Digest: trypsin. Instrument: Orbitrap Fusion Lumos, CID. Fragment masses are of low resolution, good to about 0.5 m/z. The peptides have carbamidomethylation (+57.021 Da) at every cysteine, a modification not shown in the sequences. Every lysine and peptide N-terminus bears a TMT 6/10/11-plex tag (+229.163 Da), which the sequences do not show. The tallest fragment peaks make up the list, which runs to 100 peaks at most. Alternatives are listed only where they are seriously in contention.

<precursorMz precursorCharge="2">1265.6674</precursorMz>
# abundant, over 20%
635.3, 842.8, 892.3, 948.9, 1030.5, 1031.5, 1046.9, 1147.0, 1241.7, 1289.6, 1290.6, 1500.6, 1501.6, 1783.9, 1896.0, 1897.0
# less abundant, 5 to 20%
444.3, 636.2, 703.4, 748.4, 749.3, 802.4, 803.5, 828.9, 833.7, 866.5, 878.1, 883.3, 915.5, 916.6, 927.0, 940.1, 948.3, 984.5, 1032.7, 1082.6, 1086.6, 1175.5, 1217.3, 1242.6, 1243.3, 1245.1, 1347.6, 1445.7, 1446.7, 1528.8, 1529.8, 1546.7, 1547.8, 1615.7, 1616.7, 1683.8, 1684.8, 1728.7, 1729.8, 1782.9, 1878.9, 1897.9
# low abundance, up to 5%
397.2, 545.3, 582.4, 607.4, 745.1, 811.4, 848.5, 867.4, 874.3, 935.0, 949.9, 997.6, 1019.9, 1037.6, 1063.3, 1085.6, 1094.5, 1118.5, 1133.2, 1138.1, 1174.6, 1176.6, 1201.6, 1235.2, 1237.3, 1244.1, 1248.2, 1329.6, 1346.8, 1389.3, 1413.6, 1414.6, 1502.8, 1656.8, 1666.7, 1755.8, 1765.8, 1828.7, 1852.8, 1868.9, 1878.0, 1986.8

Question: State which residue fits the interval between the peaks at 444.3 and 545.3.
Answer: That is a gap of 101.0, so it matches threonine (T) (residue mass 101.0).

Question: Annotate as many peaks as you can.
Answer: 444.3: b2, 545.3: b3, 635.3: y6, 636.2: y6+i, 703.4: b5, 748.4: y7, 749.3: y7+i, 802.4: b6, 803.5: b6+i, 892.3: b16^2, 915.5: b7, 916.6: b7+i, 948.9: b17^2, 984.5: y9, 1030.5: b8, 1031.5: b8+i, 1085.6: y10, 1147.0: b21^2, 1174.6: b10, 1175.5: b22^2, 1241.7: y12, 1242.6: y12+i, 1289.6: b11, 1346.8: b12, 1413.6: y14, 1414.6: y14+i, 1445.7: b13, 1500.6: y15, 1528.8: b14-18, 1546.7: b14, 1615.7: y16, 1683.8: b15, 1782.9: b16, 1878.0: b17-18, 1896.0: b17

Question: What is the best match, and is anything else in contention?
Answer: TLTGTVIDSGDGVTHVIPVAEGY - firm, 99%

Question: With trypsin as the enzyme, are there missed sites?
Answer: The peptide contains none.

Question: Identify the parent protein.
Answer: Actin-related protein 3 (ACTR3, P61158), residues 162 to 184.

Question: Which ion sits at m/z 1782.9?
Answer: The annotation at m/z 1782.9 is b16, which stands for the first 16 residues (TLTGTVIDSGDGVTHV), charge 1+.